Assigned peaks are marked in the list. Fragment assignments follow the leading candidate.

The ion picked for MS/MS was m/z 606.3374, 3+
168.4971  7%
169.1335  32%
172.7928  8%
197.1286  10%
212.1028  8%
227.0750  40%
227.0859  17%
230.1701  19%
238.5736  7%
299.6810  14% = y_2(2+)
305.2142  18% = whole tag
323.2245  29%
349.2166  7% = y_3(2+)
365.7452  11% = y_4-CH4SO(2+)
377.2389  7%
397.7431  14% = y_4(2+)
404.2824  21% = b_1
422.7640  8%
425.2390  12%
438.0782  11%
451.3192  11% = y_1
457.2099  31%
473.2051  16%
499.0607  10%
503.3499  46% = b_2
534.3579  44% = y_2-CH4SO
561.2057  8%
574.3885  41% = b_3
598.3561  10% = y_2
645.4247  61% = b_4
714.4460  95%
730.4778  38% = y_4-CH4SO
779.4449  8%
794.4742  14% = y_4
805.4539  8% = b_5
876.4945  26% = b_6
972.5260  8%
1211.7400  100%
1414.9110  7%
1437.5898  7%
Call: [+304.2071]-VVAAC[+57.0215]AM[+15.9949]PVM[+15.9949]K[+304.2071] (prob. 0.99)
Monoisotopic mass: 1815.9906 Da
Precursor mass error: -0.1 ppm
Intensity explained: 43%
Bonds covered: 10 of 10
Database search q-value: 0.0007
Source protein: NADH-ubiquinone oxidoreductase 75 kDa subunit, mitochondrial (Ndufs1, Q66HF1)
Residues: 88-98
Species: Rattus norvegicus
Measured neutral mass: 1815.990 Da

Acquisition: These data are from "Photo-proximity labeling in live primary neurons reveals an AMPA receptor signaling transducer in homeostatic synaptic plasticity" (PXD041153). Sample origin: Rattus norvegicus. Antibody-directed photo-proximity biotinylation in live neurons, streptavidin enrichment, digestion, TMT labelling and fractionation; nanoLC C18 120 min gradient on Orbitrap Exploris 480 with FAIMS (-50/-57/-64 V), positive DDA, HCD. The sample: material: primary neurons. Proteolysis: trypsin. MS/MS acquired on Orbitrap Exploris 480. Peaks come from MaxQuant's processed lists, in which most multiply charged fragments are given as 1+.